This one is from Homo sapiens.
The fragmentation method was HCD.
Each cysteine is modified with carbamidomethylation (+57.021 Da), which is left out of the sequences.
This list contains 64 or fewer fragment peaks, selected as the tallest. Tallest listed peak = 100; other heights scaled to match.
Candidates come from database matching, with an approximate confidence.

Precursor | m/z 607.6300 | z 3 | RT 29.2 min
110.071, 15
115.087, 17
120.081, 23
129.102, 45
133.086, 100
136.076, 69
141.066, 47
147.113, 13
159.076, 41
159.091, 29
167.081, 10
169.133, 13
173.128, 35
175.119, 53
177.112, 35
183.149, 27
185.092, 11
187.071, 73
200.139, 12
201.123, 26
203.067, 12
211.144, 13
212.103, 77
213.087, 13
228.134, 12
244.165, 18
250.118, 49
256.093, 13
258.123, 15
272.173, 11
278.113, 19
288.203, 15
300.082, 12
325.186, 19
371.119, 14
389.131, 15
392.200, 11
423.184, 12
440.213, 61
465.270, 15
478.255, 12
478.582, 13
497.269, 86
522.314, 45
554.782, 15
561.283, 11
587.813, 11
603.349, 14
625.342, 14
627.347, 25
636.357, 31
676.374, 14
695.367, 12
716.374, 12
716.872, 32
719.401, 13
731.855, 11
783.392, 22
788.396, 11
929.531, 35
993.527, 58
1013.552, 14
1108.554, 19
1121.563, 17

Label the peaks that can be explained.
110.071 -> immonium H, 159.076 -> a2, 175.119 -> y1, 187.071 -> b2, 256.093 -> b3-H2O, 288.203 -> y2, 325.186 -> internal-PNL, 371.119 -> b4-H2O, 389.131 -> b4, 392.200 -> y6++, 440.213 -> internal-DPNL, 465.270 -> y8-CH4SO++, 497.269 -> y8++, 522.314 -> y4, 554.782 -> y9++, 636.357 -> y5, 716.872 -> y12++, 783.392 -> y6, 929.531 -> y8-CH4SO, 993.527 -> y8, 1108.554 -> y9

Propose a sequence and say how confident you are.
1. ADSDPNLDPLM[+15.9949]NPHIR (prob. 0.90)